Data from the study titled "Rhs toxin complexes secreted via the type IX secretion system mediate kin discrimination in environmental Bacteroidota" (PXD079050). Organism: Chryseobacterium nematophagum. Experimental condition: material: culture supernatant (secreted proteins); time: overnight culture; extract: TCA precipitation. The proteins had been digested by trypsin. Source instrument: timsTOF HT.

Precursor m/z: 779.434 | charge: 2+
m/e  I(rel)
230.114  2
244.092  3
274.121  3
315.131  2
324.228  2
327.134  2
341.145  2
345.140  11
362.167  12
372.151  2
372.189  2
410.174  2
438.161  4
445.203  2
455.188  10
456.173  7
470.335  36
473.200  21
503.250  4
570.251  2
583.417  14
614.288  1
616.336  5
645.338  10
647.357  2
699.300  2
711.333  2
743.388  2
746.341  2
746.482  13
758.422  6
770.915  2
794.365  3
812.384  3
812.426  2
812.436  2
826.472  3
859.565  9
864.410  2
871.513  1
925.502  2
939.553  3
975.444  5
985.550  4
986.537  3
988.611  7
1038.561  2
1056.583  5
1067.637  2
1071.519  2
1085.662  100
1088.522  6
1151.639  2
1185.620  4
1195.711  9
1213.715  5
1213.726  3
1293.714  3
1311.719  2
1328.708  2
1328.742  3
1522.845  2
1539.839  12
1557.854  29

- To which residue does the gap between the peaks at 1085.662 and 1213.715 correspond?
  The spacing comes out at 128.053. That corresponds to glutamine (Q), residue mass 128.059.

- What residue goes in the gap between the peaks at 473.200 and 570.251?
  A gap of 97.051 fits proline (P), residue mass 97.053.

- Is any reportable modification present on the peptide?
  The answer is no.

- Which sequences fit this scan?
  TGADQPELYLPLLK (0.99)

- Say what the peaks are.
  b3 230.114, internal DQ 244.092, internal ADQ 315.131, internal LPL 324.228, b4-H2O 327.134, internal DQP 341.145, b4 345.140, internal GADQ 372.151, a5 445.203, b5-H2O 455.188, b5-NH3 456.173, y4 470.335, b5 473.200, internal PELY 503.250, b6 570.251, y5 583.417, internal PELYL 616.336, b7 699.300, y6 746.482, parent-NH3++ 770.915, b8-H2O 794.365, b8 812.384, y7 859.565, b9 975.444, y8 988.611, y9-H2O 1067.637, y9 1085.662, b10 1088.522, y10-H2O 1195.711, y10 1213.715, y11-NH3 1311.719, y11 1328.742, parent 1557.854